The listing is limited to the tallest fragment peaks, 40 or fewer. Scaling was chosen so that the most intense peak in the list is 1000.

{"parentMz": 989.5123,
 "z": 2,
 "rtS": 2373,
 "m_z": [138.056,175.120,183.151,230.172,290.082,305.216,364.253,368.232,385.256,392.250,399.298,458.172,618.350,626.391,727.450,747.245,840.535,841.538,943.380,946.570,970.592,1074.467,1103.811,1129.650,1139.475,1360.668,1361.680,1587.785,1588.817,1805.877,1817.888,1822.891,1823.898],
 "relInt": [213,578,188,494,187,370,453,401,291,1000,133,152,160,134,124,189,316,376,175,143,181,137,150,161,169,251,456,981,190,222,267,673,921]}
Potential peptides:
  [TMTpro]-SPEAC[Carbamidomethyl]C[Carbamidomethyl]ELTLQPLR [almost certain, 99%]
Mods: a TMTpro tag on the N-terminus, carbamidomethylation on C5 and carbamidomethylation on C6
Elemental formula: C77[13C]7H141N21[15N]2O27S2
Error: +5.9 ppm
Protein: Uroporphyrinogen decarboxylase (Urod, P70697)
Taxon: Mus musculus
Neutral mass: 1977.010 Da
Stretches of unproven order: P2-E3, A4-E7, L10-Q11, P12-L13
Annotation: 175.120 y1; 385.256 y3; 626.391 y5; 727.450 y6; 840.535 y7; 1360.668 y11; 392.250 b1; 618.350 b3; 368.232 y3-NH3; 364.253 a1; 458.172 internal PEAC[Carbamidomethyl]; 747.245 internal PEAC[Carbamidomethyl]C[Carbamidomethyl]E; 305.216 tag ion

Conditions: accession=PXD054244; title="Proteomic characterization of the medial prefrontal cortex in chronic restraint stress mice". Organism of origin: Mus musculus. Experimental condition: material: medial prefrontal cortex. Protein cleavage by trypsin. The data come from Orbitrap Fusion Lumos.